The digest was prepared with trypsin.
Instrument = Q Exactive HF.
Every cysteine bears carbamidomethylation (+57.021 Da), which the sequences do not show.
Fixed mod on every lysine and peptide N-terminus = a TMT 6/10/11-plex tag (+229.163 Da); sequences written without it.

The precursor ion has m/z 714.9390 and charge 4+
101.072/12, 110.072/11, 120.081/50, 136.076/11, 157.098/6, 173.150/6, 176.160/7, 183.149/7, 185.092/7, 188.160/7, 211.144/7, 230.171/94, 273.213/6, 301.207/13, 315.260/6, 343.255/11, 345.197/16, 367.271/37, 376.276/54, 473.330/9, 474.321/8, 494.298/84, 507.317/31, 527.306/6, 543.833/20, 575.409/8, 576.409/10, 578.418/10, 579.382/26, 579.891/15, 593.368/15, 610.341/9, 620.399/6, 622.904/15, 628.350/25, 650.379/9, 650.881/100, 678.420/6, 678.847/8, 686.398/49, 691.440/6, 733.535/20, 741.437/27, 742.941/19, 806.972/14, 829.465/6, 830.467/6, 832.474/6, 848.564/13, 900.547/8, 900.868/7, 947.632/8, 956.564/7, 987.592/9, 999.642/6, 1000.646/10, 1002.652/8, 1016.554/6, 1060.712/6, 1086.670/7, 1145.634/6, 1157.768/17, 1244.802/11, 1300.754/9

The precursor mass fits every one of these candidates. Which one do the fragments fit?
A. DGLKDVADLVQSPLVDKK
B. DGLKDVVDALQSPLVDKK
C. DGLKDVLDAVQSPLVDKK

B fits best. The number of matched b and y ions is 18 for A, 21 for B and 18 for C.

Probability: 99%
Peak annotations:
650.881: b8++
230.171: intact tag
494.298: b5++
376.276: y1
686.398: b9++
367.271: y2++
579.382: y6++
543.833: b6++
733.535: y2
742.941: b10++
1157.768: y6
345.197: b1
593.368: b7++
622.904: y7++
806.972: b11++
848.564: y3
101.072: Imm-Q
1244.802: y7
987.592: b5
1300.754: b8
947.632: y4
474.321: y4++
211.144: int PL
185.092: int SP
183.149: int PL-CO
678.420: y8-NH3++
157.098: int SP-CO
1060.712: y5